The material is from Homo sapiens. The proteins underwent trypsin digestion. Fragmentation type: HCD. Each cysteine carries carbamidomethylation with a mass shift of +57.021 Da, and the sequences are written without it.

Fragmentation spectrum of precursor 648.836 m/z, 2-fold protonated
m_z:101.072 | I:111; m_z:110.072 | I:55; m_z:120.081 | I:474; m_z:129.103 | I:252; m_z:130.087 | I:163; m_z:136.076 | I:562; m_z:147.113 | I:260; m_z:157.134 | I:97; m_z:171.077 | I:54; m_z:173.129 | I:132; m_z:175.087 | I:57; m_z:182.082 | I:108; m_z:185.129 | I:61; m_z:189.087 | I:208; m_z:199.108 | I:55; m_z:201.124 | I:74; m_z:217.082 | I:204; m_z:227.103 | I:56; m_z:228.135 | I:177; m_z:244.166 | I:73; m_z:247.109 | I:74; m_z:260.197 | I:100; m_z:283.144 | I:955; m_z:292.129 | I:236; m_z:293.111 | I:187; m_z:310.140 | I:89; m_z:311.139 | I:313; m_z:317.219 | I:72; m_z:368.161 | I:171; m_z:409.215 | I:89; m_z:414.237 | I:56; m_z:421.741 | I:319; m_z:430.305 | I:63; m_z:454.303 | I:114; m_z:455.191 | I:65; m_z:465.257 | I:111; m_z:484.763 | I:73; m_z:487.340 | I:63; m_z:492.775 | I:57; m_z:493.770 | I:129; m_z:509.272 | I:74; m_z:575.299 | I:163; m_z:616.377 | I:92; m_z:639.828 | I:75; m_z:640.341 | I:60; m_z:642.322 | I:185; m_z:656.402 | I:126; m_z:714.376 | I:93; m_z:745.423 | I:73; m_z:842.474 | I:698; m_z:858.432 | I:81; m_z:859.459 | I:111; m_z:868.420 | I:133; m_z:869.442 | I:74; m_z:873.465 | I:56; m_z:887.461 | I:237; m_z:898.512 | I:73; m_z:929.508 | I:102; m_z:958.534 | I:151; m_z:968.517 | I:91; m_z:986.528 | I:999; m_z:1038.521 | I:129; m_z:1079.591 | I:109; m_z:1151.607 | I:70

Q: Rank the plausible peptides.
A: FYGSPEELARK
P(correct): 99%

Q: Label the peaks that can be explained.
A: 147.113 -> y1, 487.340 -> y4, 616.377 -> y5, 745.423 -> y6, 842.474 -> y7, 421.741 -> y7 2+, 929.508 -> y8, 465.257 -> y8 2+, 986.528 -> y9, 493.770 -> y9 2+, 575.299 -> y10 2+, 311.139 -> b2, 368.161 -> b3, 455.191 -> b4, 129.103 -> y1-H2O, 130.087 -> y1-NH3, 968.517 -> y9-H2O, 484.763 -> y9-H2O 2+, 283.144 -> a2, 639.828 -> precursor-H2O 2+, 157.134 -> int. LA-CO, 185.129 -> int. LA, 199.108 -> int. PE-CO, 227.103 -> int. PE, 120.081 -> imm(F), 136.076 -> imm(Y)